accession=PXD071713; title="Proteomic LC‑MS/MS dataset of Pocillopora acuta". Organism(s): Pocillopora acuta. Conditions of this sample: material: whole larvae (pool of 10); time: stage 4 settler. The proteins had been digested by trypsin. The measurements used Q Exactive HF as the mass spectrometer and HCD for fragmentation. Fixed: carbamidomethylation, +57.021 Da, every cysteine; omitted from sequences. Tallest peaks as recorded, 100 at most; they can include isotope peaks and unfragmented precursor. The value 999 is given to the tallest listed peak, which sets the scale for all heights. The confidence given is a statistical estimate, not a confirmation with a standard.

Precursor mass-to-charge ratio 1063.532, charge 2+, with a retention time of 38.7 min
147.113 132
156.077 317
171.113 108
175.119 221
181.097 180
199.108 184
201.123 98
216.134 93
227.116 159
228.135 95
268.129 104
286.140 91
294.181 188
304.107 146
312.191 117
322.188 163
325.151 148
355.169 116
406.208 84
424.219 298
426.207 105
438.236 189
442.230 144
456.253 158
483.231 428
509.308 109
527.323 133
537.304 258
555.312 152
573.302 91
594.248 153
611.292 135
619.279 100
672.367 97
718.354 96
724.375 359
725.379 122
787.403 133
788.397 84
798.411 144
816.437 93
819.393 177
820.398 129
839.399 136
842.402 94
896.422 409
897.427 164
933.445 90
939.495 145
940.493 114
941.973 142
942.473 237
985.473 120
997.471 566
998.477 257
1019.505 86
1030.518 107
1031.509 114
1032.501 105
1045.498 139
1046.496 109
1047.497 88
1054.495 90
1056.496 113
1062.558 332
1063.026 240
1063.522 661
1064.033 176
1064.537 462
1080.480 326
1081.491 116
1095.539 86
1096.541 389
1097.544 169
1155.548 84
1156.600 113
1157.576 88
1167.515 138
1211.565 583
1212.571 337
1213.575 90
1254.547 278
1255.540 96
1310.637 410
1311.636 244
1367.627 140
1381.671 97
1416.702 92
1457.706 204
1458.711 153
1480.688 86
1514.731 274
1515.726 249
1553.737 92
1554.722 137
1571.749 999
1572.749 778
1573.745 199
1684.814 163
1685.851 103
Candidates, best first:
1. VGSPTIGGFVDVTGDLQGAQAH (confidence 0.99)
PTMs: none
Molecular formula: C92H144N26O32
Monoisotopic mass: 2125.0440 Da
Bond coverage: 19 of 21
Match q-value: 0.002
Observed mass: 2125.049 Da
Cleavage: one end was not made by the enzyme
Order not fixed by the main ion series: V1-G2, P4-T5
Assigned peaks: 1571.749 (y16); 1572.749 (y16 M+1); 1211.565 (y12); 997.471 (y10); 483.231 (y5); 1310.637 (y13); 896.422 (y9); 1096.541 (y11); 724.375 (y7); 1212.571 (y12 M+1); 156.077 (y1); 424.219 (b5-H2O); 1514.731 (y15); 537.304 (b6-H2O); 998.477 (y10 M+1); 1515.726 (y15 M+1); 1311.636 (y13 M+1); 942.473 (y19++ M+1); 1457.706 (y14); 1573.745 (y16 M+2); 294.181 (int(PTI-H2O)); 199.108 (int(PT)); 181.097 (int(PT-H2O)); 1097.544 (y11 M+1); 897.427 (y9 M+1); 1684.814 (y17); 227.116 (y2); 1458.711 (y14 M+1); 555.312 (b6); 442.230 (b5); 798.411 (b9-H2O); 941.973 (y19++); 1554.722 (y16-NH3); 839.399 (y8); 611.292 (y6); 527.323 (a6); 725.379 (y7 M+1); 985.473 (y20++); 312.191 (int(PTI)); 355.169 (y3); 171.113 (int(IG)); 1030.518 (b11); 426.207 (y4); 268.129 (int(SPT-H2O)); 201.123 (int(VT)); 228.135 (int(IGG)); 816.437 (b9); 216.134 (a3); 1553.737 (y16-H2O); 286.140 (int(SPT)); 573.302 (int(PTIGGF)); 1213.575 (y12 M+2); 933.445 (y19-NH3++)